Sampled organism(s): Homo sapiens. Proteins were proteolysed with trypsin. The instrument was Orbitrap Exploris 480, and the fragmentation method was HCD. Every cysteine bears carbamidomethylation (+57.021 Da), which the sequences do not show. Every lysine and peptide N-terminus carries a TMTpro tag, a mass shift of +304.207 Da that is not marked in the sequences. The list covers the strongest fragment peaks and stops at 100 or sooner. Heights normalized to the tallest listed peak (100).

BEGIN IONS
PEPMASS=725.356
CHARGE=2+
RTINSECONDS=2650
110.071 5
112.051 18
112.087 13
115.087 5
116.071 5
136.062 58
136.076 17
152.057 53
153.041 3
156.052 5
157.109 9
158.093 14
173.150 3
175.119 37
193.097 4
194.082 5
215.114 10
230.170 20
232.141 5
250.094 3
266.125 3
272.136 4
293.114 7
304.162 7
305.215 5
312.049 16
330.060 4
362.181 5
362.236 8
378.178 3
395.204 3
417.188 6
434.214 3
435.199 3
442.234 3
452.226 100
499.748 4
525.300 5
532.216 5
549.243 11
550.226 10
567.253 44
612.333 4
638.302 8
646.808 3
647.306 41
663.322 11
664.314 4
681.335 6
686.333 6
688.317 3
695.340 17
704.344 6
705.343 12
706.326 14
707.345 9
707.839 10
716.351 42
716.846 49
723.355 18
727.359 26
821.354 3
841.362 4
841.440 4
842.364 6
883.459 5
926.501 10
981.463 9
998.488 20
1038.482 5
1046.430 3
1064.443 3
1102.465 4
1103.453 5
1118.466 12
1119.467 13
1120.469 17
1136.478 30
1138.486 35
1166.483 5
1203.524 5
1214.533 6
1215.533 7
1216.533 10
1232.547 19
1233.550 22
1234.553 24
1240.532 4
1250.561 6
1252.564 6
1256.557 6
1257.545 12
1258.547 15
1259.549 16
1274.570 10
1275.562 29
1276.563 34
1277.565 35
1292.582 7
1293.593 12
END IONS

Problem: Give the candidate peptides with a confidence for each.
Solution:
1. GYSDRDGYGR: 99%

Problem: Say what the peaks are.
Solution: 452.226 y4, 716.846 precursor-NH3²⁺, 567.253 y5, 716.351 precursor-H2O²⁺, 175.119 y1, 727.359 b4, 998.488 b6, 723.355 y6, 136.076 imm. Y, 158.093 y1-NH3, 706.326 y6-NH3, 112.087 imm. R-NH3, 705.343 y6-H2O, 549.243 y5-H2O, 550.226 y5-NH3, 215.114 y2-NH3, 981.463 b6-NH3, 157.109 y1-H2O, 638.302 b9²⁺, 362.236 b1, 362.181 y6²⁺, 525.300 b2, 1038.482 b7-NH3, 883.459 b5, 305.215 whole tag, 232.141 y2, 499.748 b6²⁺, 612.333 b3, 434.214 y4-H2O, 435.199 y4-NH3, 395.204 y3, 442.234 b5²⁺, 821.354 y7-NH3, 378.178 y3-NH3

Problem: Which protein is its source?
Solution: RNA-binding motif protein, X chromosome (RBMX, P38159), residues 259 to 268.

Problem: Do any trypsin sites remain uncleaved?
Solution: Yes: after R5 (1 in all).

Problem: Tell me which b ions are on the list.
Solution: b1, b2, b3, b4, b5, b6 and b9.

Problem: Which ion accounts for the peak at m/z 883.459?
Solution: Peak at m/z 883.459, assigned b5: the first 5 residues (GYSDR), charge 1+.